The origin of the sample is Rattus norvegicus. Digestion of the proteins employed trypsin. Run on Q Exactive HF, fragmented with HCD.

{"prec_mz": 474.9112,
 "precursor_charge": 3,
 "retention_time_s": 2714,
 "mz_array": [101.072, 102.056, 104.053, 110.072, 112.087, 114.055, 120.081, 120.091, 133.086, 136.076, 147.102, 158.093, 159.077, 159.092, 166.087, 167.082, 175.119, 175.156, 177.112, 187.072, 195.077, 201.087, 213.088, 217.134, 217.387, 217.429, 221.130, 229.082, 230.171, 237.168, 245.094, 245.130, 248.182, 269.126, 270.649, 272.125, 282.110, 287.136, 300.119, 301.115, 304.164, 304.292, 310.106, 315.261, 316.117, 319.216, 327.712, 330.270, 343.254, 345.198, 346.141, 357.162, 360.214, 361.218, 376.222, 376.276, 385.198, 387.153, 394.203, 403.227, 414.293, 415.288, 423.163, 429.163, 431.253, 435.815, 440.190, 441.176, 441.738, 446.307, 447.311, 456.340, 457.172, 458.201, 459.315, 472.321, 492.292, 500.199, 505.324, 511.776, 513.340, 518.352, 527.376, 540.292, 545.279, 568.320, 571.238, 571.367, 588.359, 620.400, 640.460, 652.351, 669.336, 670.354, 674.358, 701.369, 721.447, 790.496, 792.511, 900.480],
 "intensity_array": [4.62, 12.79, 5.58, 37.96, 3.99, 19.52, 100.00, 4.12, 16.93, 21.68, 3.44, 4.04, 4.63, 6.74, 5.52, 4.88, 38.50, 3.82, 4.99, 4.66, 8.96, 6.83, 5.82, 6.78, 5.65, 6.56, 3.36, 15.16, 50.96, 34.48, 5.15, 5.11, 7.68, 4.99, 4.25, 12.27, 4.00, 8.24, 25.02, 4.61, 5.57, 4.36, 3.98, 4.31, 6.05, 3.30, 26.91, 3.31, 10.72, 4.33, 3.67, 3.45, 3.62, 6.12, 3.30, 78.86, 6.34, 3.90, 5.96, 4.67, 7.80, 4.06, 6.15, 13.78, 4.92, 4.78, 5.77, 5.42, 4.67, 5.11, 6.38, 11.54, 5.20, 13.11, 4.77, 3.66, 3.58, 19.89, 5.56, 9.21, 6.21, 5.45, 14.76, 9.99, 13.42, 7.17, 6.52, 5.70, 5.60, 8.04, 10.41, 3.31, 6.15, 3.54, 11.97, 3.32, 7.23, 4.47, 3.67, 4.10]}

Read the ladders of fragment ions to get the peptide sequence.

The precursor at m/z 474.9112 with charge 3+ has a neutral mass of 1421.712 Da.

We read the y series from the C-terminus, starting from water plus a proton (19.018):
y1 376.276: +357.258 = K(+229.16)
y3 620.400: +244.124 = a gap that fits F + P, or L/I + M (order open)
y4 721.447: +101.047 = T
Remainder from the last y ion to MH+: 701.27 = a stretch of undetermined residues

From the N-terminus, the b series, with one proton (1.007) as its origin:
b1 114.055: +113.048 = A with the terminal +42.01
b2 229.082: +115.027 = D
b3 300.119: +71.037 = A
b4 429.163: +129.044 = E
b5 500.199: +71.036 = A
b6 571.238: +71.039 = A

From b 571.238, y 721.447 and the neutral mass: 131.04 = M

Putting the steps together: [+42.0106]-ADAEAAMT[244.124 Da]K[+229.1629]. This is not a full sequence.

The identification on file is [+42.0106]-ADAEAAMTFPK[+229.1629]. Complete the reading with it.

FP weighs 244.121, for the gap of 244.124.
Whole peptide: calculated 1421.706 Da, measured 1421.712.

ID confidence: 0.99
Assigned peaks:
120.081: imm F
376.276: y1
230.171: cleaved tag
237.168: y2^2
300.119: b3
500.199: b5
114.055: b1
229.082: b2
429.163: b4
102.056: imm E
272.125: a3
620.400: y3
721.447: y4
201.087: a2
571.238: b6
316.117: int(DAE)
104.053: imm M
282.110: b3-18
387.153: int(DAEA)
Further peaks fit a co-eluting peptide: [+229.1629]-AILLLEHVER (3+), giving y1 175.119, y2 304.164, b2 414.293, b3 527.376, y4 540.292, b4 640.460, y5 669.336